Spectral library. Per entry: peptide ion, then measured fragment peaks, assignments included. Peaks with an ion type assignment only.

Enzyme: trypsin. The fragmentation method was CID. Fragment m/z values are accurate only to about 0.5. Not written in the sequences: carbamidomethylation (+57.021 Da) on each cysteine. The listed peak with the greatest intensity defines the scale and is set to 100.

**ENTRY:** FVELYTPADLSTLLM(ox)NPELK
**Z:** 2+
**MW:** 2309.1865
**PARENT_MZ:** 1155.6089
M/Z|rel_int %|ion
486.29|6|y4
489.38|5|b4
600.29|6|y5
624.40|2|a5
652.43|4|b5
725.50|3|a6
735.42|11|b6-H2O
736.44|3|b6-H2O 13C
747.37|12|y6
748.37|3|y6 13C
753.28|14|b6
754.29|3|b6 13C
860.50|20|y7
861.53|5|y7 13C
968.11|4|y17++
973.57|8|y8
974.45|3|y8 13C
1074.43|14|y9
1075.49|3|y9 13C
1161.63|4|y10
1162.53|3|y10 13C
1236.65|4|b11
1274.79|12|y11
1275.79|4|y11 13C
1319.81|2|b12-H2O
1337.63|3|b12
1389.71|10|y12
1390.84|5|y12 13C
1432.71|6|b13-H2O
1450.86|9|b13
1451.81|6|b13 13C
1460.82|6|y13
1539.83|4|y14-H2O
1557.83|100|y14
1558.84|59|y14 13C
1563.80|4|b14
1564.80|3|b14 13C
1658.87|39|y15
1659.89|23|y15 13C
1710.71|8|b15
1711.84|4|b15 13C
1822.03|10|y16
1823.06|7|y16 13C
1824.98|7|b16
1826.03|3|b16 13C
END
Estimated probability: 99%

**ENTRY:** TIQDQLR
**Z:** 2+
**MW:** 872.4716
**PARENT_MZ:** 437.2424
M/Z|rel_int %|ion
175.11|3|y1
187.11|28|a2
215.11|14|b2
288.26|3|y2
343.23|2|b3
416.29|1|y3
531.27|17|y4
532.29|2|y4 13C
642.35|4|y5-NH3
659.35|100|y5
660.31|16|y5 13C
699.39|1|b6
END
Estimated probability: 99%

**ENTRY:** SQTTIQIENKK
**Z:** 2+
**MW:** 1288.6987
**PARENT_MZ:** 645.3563
M/Z|rel_int %|ion
216.10|20|b2
275.21|8|y2
299.23|12|b3-H2O
317.22|10|b3
371.36|11|y3-H2O or y6-H2O++
389.30|29|y3
400.23|28|b4-H2O
487.52|15|y8++
500.32|16|y4-H2O
513.31|22|b5-H2O
514.22|9|b5-H2O 13C
518.41|60|y4
741.44|22|y6-H2O
742.44|45|y6-NH3
743.42|10|y6-NH3 13C
759.43|100|y6
760.44|29|y6 13C
872.55|55|y7
873.56|21|y7 13C
883.57|9|b8-H2O
973.59|72|y8
974.51|29|y8 13C
1074.62|90|y9
1075.60|41|y9 13C
END
Estimated probability: 99%

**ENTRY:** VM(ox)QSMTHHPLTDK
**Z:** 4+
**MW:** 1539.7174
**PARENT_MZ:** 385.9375
M/Z|rel_int %|ion
147.09|8|y1
246.99|6|b2
424.45|30|y7++
432.49|18|y11+++
462.12|20|b4
463.06|5|b4 13C
465.88|26|y8-H2O++ or b12+++
475.05|100|y8++
481.50|76|y12+++
484.94|31|b8++
540.32|6|y9++
573.37|14|y5
584.04|12|y10++
710.45|9|y6
END
Estimated probability: 99%

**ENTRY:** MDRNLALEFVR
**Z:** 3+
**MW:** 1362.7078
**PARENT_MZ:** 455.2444
M/Z|rel_int %|ion
175.19|13|y1
211.13|6|y3++
219.17|6|a2
274.26|8|y2
323.34|9|y5-H2O++
332.33|17|y5++
403.27|10|b3 or y3-H2O
421.33|8|y3
472.39|14|b8++ or y8-H2O++
517.21|9|b4
532.30|9|y4-H2O
546.00|11|b9++
550.29|100|y4
551.30|19|y4 13C
616.73|10|y10++
630.32|14|b5
645.43|6|y5-H2O
663.41|90|y5
664.40|31|y5 13C
701.34|47|b6
702.40|14|b6 13C
734.52|6|y6
814.44|8|b7
END
Estimated probability: 99%